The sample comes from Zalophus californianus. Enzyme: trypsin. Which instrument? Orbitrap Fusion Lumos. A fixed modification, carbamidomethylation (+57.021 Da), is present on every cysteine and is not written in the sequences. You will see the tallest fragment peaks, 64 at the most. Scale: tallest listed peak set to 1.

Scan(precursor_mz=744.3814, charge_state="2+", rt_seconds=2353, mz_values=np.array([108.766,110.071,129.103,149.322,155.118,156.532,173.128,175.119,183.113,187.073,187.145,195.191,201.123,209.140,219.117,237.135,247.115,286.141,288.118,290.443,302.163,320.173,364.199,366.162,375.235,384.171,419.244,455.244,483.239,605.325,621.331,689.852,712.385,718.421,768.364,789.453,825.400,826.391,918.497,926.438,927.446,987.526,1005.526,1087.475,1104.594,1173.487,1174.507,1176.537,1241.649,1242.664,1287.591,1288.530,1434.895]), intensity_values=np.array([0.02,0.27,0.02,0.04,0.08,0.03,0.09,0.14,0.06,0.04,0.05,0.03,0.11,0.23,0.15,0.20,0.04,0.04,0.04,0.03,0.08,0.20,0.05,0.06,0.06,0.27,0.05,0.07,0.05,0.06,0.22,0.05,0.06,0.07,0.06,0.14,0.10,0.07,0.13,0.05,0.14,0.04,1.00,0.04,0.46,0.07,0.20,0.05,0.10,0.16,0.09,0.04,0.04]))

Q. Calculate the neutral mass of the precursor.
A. Take the m/z, subtract 1.00728, multiply what remains by 2, and you get 1486.748 Da.

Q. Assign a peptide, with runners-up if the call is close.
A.
- M[Oxidation]VHVSEALTETVR (prob. 0.99)

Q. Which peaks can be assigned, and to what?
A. 175.119 = y_1; 375.235 = y_3; 605.325 = y_5; 718.421 = y_6; 789.453 = y_7; 918.497 = y_8; 1005.526 = y_9; 1104.594 = y_10; 1241.649 = y_11; 621.331 = y_11++; 247.115 = b_2; 384.171 = b_3; 483.239 = b_4; 987.526 = y_9-H2O; 183.113 = b_2-CH4SO; 320.173 = b_3-CH4SO; 366.162 = b_3-H2O; 419.244 = b_4-CH4SO; 219.117 = a_2; 455.244 = a_4; 712.385 = precursor-CH4SO++; 173.128 = int TV-CO; 201.123 = int TV; 209.140 = int VH-CO; 237.135 = int VH; 288.118 = int SEA; 110.071 = imm. H

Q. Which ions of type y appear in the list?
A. y1, y3, y5, y6, y7, y8, y9, y10 and y11.

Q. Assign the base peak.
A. Identity of m/z 1005.526: y_9 - the last 9 residues (SEALTETVR), charge 1+.

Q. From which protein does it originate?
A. Alpha-2-macroglobulin (LOC113922167, A0A6J2D0A8), residues 723 to 735.